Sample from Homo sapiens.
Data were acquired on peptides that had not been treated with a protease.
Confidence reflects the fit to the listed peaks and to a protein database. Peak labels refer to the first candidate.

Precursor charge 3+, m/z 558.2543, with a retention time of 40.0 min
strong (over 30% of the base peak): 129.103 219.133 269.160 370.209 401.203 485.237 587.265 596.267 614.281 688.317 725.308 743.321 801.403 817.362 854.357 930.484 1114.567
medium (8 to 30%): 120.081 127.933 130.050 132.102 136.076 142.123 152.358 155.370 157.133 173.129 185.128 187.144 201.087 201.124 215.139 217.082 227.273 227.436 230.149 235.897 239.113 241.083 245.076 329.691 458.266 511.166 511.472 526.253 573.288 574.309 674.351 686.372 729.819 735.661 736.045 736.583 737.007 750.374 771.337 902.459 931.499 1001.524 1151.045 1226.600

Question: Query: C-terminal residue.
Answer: L/I (leucine or isoleucine).

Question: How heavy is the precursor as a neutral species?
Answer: The calculation (m/z − 1.00728) × 3 returns 1671.741 Da.

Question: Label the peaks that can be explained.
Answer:
132.10: y1 +L
269.16: y2 +H
370.21: y3 +T
485.24: y4 +D
614.28: y5 +E
743.32: y6 +E
729.82: y12++
215.14: b2 +LT
458.27: b4 +KD
573.29: b5 +D
686.37: b6 +L
801.40: b7 +D
401.20: b7++
771.34: b13++
596.27: y5-H2O
725.31: y6-H2O
854.36: y7-H2O
187.14: a2

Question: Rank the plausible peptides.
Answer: LTKDDLDEEEDTHL
Est. probability: 0.99